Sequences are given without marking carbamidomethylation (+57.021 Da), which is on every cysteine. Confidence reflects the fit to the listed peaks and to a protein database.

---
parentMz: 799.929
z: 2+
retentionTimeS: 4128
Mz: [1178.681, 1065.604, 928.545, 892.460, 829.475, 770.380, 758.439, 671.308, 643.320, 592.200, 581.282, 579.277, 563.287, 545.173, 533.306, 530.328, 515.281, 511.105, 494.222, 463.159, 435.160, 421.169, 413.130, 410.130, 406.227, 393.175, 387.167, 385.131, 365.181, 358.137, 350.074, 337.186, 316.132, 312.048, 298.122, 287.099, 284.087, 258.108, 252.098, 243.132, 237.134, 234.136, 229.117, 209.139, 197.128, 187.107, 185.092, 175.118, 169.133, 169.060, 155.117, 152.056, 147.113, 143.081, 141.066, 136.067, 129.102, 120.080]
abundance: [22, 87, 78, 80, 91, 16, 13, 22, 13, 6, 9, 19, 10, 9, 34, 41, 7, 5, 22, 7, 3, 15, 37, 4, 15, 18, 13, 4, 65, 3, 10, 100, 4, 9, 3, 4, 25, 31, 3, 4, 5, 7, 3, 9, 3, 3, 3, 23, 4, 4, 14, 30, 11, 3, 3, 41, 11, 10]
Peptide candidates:
1) AADYLHVALDLLER [0.99]
Matched intensity: 46% | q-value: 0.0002 | Protein match: Myeloperoxidase (MPO, P05164) | Location: 115-128 | Organism: Homo sapiens | Neutral mass: 1597.843 Da
Marked peaks:
m/z 829.475: y7
m/z 1065.604: y9
m/z 928.545: y8
m/z 530.328: y4
m/z 533.306: y9(2+)
m/z 258.108: b3
m/z 175.118: y1
m/z 671.308: b6
m/z 1178.681: y10
m/z 393.175: a4
m/z 770.380: b7
m/z 421.169: b4
m/z 643.320: a6
m/z 758.439: y6
m/z 209.139: internal HV-28
m/z 237.134: internal HV
m/z 243.132: internal LE
m/z 229.117: internal LD
m/z 143.081: b2

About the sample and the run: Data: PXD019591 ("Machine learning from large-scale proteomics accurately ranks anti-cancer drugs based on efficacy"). Taxon: Homo sapiens. Experimental condition: material: cancer cell line. Digest: trypsin. The measurements were made on Q Exactive Plus.